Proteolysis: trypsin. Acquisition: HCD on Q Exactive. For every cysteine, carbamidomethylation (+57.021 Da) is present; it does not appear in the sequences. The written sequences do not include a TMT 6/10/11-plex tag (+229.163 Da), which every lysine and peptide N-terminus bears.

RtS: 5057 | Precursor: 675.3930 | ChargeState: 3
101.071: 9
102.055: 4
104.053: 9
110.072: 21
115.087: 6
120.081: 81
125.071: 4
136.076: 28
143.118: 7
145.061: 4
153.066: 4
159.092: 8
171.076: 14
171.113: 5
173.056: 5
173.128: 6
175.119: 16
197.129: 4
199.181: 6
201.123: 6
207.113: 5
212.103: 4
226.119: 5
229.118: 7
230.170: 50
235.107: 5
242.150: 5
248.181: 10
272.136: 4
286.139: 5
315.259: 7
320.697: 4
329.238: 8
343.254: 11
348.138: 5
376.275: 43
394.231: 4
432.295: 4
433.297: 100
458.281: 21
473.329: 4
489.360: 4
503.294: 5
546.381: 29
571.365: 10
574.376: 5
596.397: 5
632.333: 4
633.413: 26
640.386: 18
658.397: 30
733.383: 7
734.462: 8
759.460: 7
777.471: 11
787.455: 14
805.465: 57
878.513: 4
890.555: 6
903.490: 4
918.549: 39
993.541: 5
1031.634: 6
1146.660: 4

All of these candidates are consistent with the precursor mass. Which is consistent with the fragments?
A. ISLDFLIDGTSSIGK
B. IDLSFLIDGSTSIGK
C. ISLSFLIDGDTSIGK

Best fit: B

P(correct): 99%
Fragment annotation: y2 (433.297) | immonium F (120.081) | b5 (805.465) | cleaved tag (230.170) | y1 (376.275) | b6 (918.549) | b4 (658.397) | y3 (546.381) | y4 (633.413) | b2 (458.281) | b4-18 (640.386) | b5-18 (787.455) | b1 (343.254) | a5 (777.471) | b3 (571.365) | y5 (734.462) | a1 (315.259) | int(DL) (229.118) | int(IG-28) (143.118) | b7 (1031.634) | a6 (890.555) | int(LS) (201.123) | int(LS-28) (173.128) | int(SF-28) (207.113) | int(SF) (235.107) | int(IG) (171.113) | int(DG) (173.056) | y8 (993.541) | int(IDG) (286.139) | int(GS) (145.061) | y7 (878.513) | b8 (1146.660)